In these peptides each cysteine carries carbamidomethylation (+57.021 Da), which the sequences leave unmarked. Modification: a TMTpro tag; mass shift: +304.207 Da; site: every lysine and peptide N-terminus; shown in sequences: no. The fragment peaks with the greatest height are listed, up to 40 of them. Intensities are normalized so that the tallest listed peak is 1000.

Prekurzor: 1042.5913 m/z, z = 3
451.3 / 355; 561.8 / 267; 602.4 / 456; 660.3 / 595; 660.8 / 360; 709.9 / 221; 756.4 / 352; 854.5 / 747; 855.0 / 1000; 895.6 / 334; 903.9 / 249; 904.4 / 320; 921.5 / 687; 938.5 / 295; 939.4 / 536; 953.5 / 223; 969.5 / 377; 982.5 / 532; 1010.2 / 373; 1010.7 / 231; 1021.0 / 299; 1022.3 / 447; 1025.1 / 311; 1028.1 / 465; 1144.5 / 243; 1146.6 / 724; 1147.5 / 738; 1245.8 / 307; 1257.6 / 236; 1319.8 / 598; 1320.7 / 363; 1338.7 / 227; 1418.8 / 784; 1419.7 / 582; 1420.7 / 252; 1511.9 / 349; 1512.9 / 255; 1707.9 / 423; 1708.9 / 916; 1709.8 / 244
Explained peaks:
  451.3 y_1
  1511.9 y_11
  756.4 y_11 2+
  1707.9 y_13
  854.5 y_13 2+
  904.4 y_14 2+
  953.5 y_15 2+
  561.8 b_7 2+
  1319.8 b_9
  1418.8 b_10
  709.9 b_10 2+
  1338.7 b_22 2+
  1320.7 b_9 13C
  1419.7 b_10 13C
  1512.9 y_11 13C
Rank 1: ITNLCQSVVVPVPVFGDVSM(ox)VLK
Assignment confidence: tentative, 60%
Alternative assignments: something unlisted - tentative, 40%

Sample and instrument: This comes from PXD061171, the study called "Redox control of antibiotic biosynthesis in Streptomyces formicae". Sample from Streptomyces formicae. Enzyme: trypsin. The instrument in this experiment was Orbitrap Eclipse; ions were fragmented by CID. Fragment m/z values are accurate only to about 0.5.